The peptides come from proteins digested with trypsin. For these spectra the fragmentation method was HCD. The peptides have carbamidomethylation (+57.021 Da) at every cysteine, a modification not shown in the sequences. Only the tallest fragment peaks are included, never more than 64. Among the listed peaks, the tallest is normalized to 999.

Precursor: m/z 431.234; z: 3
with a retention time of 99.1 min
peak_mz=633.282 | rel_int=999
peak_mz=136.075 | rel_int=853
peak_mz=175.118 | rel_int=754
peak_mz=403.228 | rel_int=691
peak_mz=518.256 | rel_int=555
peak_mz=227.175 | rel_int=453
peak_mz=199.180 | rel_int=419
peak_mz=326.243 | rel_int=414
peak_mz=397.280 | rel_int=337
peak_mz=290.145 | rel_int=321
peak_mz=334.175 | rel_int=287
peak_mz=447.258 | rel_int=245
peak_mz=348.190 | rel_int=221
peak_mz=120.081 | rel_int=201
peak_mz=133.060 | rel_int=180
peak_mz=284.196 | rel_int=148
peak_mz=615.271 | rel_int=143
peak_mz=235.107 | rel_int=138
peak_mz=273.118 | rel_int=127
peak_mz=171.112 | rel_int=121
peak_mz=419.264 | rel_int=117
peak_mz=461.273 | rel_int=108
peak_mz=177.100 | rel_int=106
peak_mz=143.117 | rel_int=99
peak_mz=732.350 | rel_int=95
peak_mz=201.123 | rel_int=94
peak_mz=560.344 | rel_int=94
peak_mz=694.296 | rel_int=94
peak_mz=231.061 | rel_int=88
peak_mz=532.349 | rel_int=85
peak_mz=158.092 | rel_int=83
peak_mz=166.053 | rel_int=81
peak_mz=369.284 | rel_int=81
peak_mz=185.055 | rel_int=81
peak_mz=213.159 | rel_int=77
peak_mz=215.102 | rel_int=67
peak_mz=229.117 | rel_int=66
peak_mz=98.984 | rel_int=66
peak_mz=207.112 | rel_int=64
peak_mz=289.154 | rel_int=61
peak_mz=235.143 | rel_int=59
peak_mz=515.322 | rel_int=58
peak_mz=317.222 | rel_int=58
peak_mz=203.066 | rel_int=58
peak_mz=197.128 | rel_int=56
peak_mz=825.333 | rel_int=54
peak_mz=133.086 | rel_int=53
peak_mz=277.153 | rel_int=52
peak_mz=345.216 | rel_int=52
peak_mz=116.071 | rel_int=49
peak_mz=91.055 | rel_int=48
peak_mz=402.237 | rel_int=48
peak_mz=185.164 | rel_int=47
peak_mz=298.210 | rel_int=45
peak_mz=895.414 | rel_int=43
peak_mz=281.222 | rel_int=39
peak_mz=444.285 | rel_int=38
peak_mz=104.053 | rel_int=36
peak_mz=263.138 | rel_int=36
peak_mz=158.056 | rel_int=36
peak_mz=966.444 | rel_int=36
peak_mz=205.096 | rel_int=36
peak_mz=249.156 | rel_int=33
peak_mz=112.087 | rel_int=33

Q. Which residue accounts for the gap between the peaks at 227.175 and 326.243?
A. They sit 99.068 apart, and that matches valine (V) (residue mass 99.068).

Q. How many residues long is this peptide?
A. It has 11 residues.

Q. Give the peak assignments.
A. 175.118 (y1 +R) | 290.145 (y2 +D) | 403.228 (y3 +L) | 518.256 (y4 +D) | 633.282 (y5 +D) | 732.350 (y6 +V) | 895.414 (y7 +Y) | 966.444 (y8 +A) | 227.175 (b2 +LI) | 326.243 (b3 +V) | 397.280 (b4 +A) | 560.344 (b5 +Y) | 158.092 (y1-NH3) | 273.118 (y2-NH3) | 615.271 (y5-H2O) | 199.180 (a2) | 369.284 (a4) | 532.349 (a5) | 143.117 (int(VA-CO)) | 171.112 (int(VA)) | 185.164 (int(IV-CO)) | 201.123 (int(DL-CO)) | 203.066 (int(DD-CO)) | 207.112 (int(AY-CO)) | 213.159 (int(IV)) | 215.102 (int(VD)) | 229.117 (int(DL)) | 231.061 (int(DD)) | 235.107 (int(AY)) | 235.143 (int(YV-CO)) | 263.138 (int(YV)) | 284.196 (int(IVA)) | 334.175 (int(VAY)) | 447.258 (int(IVAY)) | 112.087 (imm(R-NH3)) | 136.075 (imm(Y))

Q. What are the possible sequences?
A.
1. LIVAYVDDLDR, probability 0.99